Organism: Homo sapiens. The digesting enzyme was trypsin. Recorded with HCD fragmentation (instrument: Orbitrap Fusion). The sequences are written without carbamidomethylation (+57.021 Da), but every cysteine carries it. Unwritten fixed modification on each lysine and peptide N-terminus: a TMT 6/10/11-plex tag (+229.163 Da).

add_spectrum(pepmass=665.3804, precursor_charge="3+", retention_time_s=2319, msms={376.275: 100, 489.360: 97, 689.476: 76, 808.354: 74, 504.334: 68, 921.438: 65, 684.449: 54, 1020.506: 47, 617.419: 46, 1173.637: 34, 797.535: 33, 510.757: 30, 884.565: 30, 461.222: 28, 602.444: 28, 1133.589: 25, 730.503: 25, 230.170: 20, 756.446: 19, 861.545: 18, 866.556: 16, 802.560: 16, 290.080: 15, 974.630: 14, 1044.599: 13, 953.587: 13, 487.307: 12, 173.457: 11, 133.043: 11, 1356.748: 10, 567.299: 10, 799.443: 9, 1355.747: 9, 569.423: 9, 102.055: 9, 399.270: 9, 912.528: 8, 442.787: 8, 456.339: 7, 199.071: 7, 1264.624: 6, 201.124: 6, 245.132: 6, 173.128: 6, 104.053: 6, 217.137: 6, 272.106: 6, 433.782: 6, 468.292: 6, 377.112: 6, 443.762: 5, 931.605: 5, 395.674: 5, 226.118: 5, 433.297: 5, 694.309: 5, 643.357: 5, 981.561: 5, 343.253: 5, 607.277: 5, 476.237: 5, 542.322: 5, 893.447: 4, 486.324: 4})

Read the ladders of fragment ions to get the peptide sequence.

The neutral mass of the precursor (m/z 665.3804, 3+) is 1993.119 Da.

With water plus a proton (19.018) as the starting point, the y ladder from the C-terminus reads:
y1 376.275: +357.257 = K(+229.16)
y2 504.334: +128.059 = Q
y3 617.419: +113.085 = L/I
y4 730.503: +113.084 = L/I
y5 861.545: +131.042 = M
y6 974.630: +113.085 = L/I
The gap from the last y ion to the whole peptide (MH+) is 1019.50, which corresponds to a gap, not read here

The b ladder begins at 1.007 (a proton) and is read from the N-terminus:
b2 476.237: +475.230 = a gap that fits D + M, after taking off the terminal +229.16 (order open)
b3 607.277: +131.040 = M
b4 694.309: +87.032 = S
b5 808.354: +114.045 = N
b6 921.438: +113.084 = L/I
b7 1020.506: +99.068 = V
b8 1133.589: +113.083 = L/I
b9 1264.624: +131.035 = M

Together the steps give {475.230}MSNLVLMLLQK, with each open stretch written as its mass. I and L are not distinguished.

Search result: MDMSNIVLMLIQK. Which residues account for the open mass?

475.230: [+229.1629]-MD, 475.230 by calculation
The peptide's calculated mass is 1993.118 Da.

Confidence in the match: secure
Interpreted peaks: {"104.053": "imm M", "217.137": "internal-LM-CO", "230.170": "whole tag", "245.132": "internal-LM", "376.275": "y1", "476.237": "b2", "486.324": "y2-H2O", "487.307": "y2-NH3", "504.334": "y2", "607.277": "b3", "617.419": "y3", "694.309": "b4", "730.503": "y4", "808.354": "b5", "861.545": "y5", "893.447": "a6", "921.438": "b6", "974.630": "y6", "1020.506": "b7", "1133.589": "b8", "1264.624": "b9"}